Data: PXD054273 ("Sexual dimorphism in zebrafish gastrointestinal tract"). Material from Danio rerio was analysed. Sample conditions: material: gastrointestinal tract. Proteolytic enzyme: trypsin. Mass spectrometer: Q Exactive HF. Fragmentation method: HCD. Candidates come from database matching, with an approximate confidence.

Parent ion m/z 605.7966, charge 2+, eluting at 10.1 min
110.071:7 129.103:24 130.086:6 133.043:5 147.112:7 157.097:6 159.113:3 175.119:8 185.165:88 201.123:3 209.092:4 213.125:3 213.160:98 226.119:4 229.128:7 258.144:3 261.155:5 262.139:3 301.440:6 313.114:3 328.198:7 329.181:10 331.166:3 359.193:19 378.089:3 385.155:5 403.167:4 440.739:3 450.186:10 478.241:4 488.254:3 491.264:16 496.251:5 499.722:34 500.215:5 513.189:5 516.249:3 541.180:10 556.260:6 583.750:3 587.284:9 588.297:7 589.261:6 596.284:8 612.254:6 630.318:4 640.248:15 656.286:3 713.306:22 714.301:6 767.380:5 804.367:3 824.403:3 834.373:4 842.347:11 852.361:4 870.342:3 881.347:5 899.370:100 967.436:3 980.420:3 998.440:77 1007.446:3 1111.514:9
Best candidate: VLVGEGC(cam)HPDK (confidence 0.99)
Elemental formula: C51H83N15O17S
Theoretical neutral mass: 1209.5812 Da
Mass error: -2.1 ppm
Explained intensity: 72%
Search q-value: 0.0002
Order not fixed by the main ion series: none
Ion assignments: 147.112 [y1] | 262.139 [y2] | 359.193 [y3] | 496.251 [y4] | 656.286 [y5] | 713.306 [y6] | 842.347 [y7] | 899.370 [y8] | 450.186 [y8^2] | 998.440 [y9] | 499.722 [y9^2] | 1111.514 [y10] | 556.260 [y10^2] | 213.160 [b2] | 129.103 [y1-H2O] | 130.086 [y1-NH3] | 478.241 [y4-H2O] | 881.347 [y8-H2O] | 980.420 [y9-H2O] | 185.165 [a2] | 157.097 [int(VG)] | 110.071 [H immonium] | 133.043 [C(cam) immonium]